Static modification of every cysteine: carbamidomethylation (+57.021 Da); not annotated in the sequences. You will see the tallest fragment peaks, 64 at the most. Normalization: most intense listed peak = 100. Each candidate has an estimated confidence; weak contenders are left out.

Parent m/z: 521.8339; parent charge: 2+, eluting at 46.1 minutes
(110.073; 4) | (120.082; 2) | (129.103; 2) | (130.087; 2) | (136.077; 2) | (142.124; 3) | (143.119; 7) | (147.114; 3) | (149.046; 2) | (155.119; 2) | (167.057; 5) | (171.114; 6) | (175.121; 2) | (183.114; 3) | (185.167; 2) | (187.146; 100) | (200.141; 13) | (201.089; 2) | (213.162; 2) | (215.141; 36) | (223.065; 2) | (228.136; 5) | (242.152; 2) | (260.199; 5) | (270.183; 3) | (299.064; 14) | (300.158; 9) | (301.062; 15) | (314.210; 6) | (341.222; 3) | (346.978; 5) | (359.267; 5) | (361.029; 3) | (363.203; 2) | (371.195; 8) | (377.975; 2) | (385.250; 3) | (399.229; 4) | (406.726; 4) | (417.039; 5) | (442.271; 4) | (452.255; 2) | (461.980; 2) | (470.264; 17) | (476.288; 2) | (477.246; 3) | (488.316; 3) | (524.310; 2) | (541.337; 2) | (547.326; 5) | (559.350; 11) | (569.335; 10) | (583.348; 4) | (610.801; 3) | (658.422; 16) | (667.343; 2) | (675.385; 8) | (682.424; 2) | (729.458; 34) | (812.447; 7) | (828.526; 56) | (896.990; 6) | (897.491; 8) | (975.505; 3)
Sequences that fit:
1. TIVAVAEVIK, 99%
Modified residues: none | Formula: C48H87N11O14 | Theoretical neutral mass: 1041.6434 Da | Mass error: +9.4 ppm
Peak assignments: 187.146 a2, 828.526 y8, 215.141 b2, 729.458 y7, 658.422 y6, 559.350 y5, 300.158 internal-VAE, 371.195 internal-AVAE, 143.119 internal-VA-CO, 171.114 internal-VA, 314.210 b3, 359.267 y3, 260.199 y2, 399.229 internal-VAEV, 341.222 internal-VAVA, 147.114 y1, 488.316 y4, 385.250 b4, 270.183 internal-VAV, 129.103 y1-H2O, 130.087 y1-NH3, 201.089 internal-AE, 541.337 y5-H2O, 185.167 internal-IV-CO, 242.152 internal-AVA, 213.162 internal-IV

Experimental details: The sample is from Homo sapiens. The peptide ions were fragmented by HCD.